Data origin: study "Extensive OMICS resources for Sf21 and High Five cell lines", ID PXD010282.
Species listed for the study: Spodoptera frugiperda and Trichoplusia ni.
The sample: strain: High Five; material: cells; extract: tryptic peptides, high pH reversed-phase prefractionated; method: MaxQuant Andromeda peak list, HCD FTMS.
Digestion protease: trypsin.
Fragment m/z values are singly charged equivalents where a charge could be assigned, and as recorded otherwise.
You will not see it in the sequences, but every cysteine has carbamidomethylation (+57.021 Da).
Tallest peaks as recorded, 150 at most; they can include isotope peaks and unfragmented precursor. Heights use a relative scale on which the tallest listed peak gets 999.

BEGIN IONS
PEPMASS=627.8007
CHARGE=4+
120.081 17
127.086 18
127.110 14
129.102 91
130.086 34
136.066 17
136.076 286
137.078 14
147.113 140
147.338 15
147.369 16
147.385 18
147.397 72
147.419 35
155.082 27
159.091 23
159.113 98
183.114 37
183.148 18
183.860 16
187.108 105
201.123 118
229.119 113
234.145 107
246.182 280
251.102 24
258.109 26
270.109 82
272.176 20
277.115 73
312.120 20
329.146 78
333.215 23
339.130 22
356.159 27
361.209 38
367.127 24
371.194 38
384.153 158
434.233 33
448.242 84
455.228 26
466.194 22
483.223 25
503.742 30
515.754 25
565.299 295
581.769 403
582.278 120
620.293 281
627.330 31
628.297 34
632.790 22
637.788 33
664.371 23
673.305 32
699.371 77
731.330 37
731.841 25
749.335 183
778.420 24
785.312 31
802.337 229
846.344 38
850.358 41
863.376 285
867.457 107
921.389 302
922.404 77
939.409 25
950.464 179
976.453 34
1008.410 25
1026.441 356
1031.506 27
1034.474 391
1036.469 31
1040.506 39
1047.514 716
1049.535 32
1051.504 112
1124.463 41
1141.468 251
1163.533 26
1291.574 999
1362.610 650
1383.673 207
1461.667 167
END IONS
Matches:
* SVEMHHEALQEAVPGDNVGFN(deam)VK, 0.99
Mods: deamidation on N21
Molecular formula: C108H166N30O37S
Precursor mass error: -0.6 ppm
Share of listed intensity explained: 59%
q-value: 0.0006
Neutral mass: 2507.174 Da
Order not fixed by the main ion series: S1-V2, E3-M4, H5-E7, G15-N17, G19-F20
Peak assignments: [(1291.574, "b11"), (1047.514, "y10"), (1362.610, "b12"), (581.769, "b10 2+"), (1034.474, "b9"), (921.389, "b8"), (565.299, "y5"), (246.182, "y2"), (950.464, "y9"), (1461.667, "b13"), (384.153, "internal-PGDN"), (147.113, "y1"), (201.123, "internal-VE-CO"), (229.119, "internal-VE"), (187.108, "b2"), (159.113, "a2"), (129.102, "y1-H2O"), (270.109, "internal-PGD"), (329.146, "internal-QEA"), (850.358, "b7"), (361.209, "y3"), (371.194, "internal-LQE"), (130.086, "y1-NH3"), (155.082, "internal-PG"), (1031.506, "y19 2+"), (258.109, "internal-QE"), (483.223, "internal-PGDNV"), (664.371, "y6"), (127.086, "internal-PG-CO"), (120.081, "immonium F")]